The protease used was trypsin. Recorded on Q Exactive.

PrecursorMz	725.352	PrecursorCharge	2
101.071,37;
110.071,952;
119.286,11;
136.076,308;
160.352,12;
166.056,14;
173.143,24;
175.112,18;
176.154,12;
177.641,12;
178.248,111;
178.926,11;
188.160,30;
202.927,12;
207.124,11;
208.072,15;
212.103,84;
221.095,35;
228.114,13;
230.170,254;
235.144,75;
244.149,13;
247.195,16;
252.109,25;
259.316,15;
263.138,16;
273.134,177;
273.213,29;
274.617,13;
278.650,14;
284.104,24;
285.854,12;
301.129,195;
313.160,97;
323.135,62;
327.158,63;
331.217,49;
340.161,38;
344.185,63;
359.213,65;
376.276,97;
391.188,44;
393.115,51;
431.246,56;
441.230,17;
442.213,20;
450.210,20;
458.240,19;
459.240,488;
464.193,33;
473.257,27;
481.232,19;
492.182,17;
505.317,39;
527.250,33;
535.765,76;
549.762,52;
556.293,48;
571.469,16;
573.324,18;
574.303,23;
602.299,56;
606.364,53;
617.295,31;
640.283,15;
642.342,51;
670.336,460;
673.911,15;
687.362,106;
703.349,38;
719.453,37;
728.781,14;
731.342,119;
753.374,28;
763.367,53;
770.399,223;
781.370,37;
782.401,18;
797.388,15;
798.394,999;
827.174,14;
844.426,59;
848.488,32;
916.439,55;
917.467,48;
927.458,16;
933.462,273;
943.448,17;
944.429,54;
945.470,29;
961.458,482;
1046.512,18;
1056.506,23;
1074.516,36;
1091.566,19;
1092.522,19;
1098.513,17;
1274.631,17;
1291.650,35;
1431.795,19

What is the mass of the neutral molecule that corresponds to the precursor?
The value is 1448.689 Da, the product of (m/z − 1.00728) and 2.

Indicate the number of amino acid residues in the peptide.
Residue count: 10.

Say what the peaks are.
459.240 b2 +[TMT6plex]-DN | 556.293 b3 +P | 670.336 b4 +N | 798.394 b5 +Q | 961.458 b6 +Y | 1098.513 b7 +H | 549.762 b7²⁺ | 441.230 b2-H2O | 442.213 b2-NH3 | 781.370 b5-NH3 | 943.448 b6-H2O | 944.429 b6-NH3 | 431.246 a2 | 642.342 a4 | 770.399 a5 | 933.462 a6 | 212.103 int(NP) | 235.144 int(YV-CO) | 263.138 int(YV) | 273.134 int(YH-CO) | 301.129 int(YH) | 340.161 int(PNQ) | 464.193 int(YHY) | 640.283 int(PNQYH) | 101.071 imm. Q | 110.071 imm. H | 136.076 imm. Y | 230.170 intact tag

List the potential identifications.
[TMT6plex]-DNPNQYHYVA (95%)

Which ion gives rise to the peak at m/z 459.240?
m/z 459.240 corresponds to b2, i.e. the first 2 residues (DN), charge 1+.